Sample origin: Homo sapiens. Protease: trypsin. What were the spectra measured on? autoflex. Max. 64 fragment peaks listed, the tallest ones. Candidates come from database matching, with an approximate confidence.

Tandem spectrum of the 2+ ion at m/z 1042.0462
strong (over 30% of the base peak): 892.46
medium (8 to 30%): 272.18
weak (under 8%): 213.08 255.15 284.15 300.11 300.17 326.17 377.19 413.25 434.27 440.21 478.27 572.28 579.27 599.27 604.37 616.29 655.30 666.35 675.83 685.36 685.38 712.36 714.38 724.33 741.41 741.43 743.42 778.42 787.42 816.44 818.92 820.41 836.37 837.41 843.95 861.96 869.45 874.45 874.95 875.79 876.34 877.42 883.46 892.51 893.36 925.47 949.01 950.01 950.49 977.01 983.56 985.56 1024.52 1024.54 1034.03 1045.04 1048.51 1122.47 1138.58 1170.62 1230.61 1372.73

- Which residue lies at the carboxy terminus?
  Lysine, K.

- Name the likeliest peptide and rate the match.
  1. WLPDSLTTWEIHGLSLSK: very high

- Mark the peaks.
  y4 434.27, y6 604.37, y7 741.43, y9 983.56, y15++ 843.95, y16++ 892.46, y17++ 949.01, b2 300.17, b5 599.27, b6 712.36, b16++ 925.47, y16-H2O++ 883.46, a2 272.18, internal LPD 326.17

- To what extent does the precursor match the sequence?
  Theory gives m/z 1042.0466; the error is then -0.4 ppm.

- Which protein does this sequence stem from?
  Complement C4-A (C4A, P0C0L4), residues 798 to 815 (not unique: other genes encoding it, 1).

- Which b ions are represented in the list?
  b2, b5, b6 and b16.

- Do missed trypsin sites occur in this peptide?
  There are none.